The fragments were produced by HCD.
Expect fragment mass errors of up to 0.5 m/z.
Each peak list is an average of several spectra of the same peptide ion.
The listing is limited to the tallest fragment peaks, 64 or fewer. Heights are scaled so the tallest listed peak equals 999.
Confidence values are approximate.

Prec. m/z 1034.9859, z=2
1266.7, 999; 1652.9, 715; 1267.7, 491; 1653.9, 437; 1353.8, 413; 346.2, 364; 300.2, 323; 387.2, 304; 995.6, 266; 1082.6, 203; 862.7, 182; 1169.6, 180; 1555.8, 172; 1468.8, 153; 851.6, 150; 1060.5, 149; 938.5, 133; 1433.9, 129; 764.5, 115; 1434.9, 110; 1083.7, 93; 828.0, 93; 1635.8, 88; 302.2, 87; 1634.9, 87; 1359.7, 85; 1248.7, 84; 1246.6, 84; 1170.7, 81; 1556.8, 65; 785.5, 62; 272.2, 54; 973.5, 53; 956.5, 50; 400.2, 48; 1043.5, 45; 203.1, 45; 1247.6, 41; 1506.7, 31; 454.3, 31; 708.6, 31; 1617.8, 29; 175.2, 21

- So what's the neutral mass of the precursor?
  M = (m/z − 1.00728) × 2 = 2067.957 Da.

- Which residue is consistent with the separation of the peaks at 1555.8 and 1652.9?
  Gap 97.1: proline (P), residue mass 97.1.

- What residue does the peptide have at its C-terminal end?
  K, that is, lysine.

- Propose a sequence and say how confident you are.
  LMTAPSDSPSSGSSGNWLFK
Estimated probability: 99%

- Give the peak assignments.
  346.2 -> b3 | 400.2 -> b4-NH3 | 764.5 -> y6 | 785.5 -> b8-H2O | 851.6 -> y7 | 862.7 -> y17(2+) | 938.5 -> y8 | 995.6 -> y9 | 1082.6 -> y10 | 1083.7 -> y10 isotope | 1169.6 -> y11 | 1170.7 -> y11 isotope | 1248.7 -> y12-H2O | 1266.7 -> y12 | 1267.7 -> y12 isotope | 1353.8 -> y13 | 1468.8 -> y14 | 1555.8 -> y15 | 1556.8 -> y15 isotope | 1634.9 -> y16-H2O | 1652.9 -> y16 | 1653.9 -> y16 isotope

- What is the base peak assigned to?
  m/z 1266.7 is labelled y12, which refers to the last 12 residues (PSSGSSGNWLFK), charge 1+.